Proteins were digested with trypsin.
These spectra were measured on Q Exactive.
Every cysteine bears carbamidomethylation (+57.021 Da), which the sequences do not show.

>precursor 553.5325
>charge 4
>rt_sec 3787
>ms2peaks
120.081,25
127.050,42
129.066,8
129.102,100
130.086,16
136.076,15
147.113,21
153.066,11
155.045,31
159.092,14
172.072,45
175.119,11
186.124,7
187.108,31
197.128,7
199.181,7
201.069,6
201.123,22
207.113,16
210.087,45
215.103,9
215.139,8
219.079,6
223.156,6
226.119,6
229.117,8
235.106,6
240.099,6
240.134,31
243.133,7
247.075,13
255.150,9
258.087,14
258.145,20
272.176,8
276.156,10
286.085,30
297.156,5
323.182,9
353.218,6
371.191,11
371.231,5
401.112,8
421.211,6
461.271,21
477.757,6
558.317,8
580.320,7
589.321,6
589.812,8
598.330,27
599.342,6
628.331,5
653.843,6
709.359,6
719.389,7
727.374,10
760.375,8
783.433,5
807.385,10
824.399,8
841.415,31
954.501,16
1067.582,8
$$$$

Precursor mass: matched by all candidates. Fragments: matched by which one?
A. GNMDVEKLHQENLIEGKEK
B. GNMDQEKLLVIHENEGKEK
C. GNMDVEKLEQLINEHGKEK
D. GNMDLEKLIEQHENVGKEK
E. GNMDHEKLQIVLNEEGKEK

C - GNMDVEKLEQLINEHGKEK.

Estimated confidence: secure
Matched peaks:
  129.102 y1-H2O
  130.086 y1-NH3
  147.113 y1
  155.045 b2-NH3
  172.072 b2
  186.124 internal GK
  187.108 internal DV-CO
  201.123 internal VE-CO
  215.103 internal DV
  219.079 internal MD-CO
  229.117 internal VE
  243.133 y6+++
  247.075 internal MD
  258.145 y2-H2O
  276.156 y2
  286.085 b3-NH3
  323.182 internal HGK
  353.218 internal EKL-H2O
  371.191 internal LEQ
  371.231 internal EKL
  401.112 b4-NH3
  421.211 y7++
  461.271 y4
  477.757 y8++
  580.320 y5-H2O
  589.321 y10-H2O++
  589.812 y10-NH3++
  598.330 y5
  653.843 y11-H2O++
  709.359 y6-H2O
  719.389 y12++
  727.374 y6
  783.433 y13++
  824.399 y7-NH3
  841.415 y7
  954.501 y8
  1067.582 y9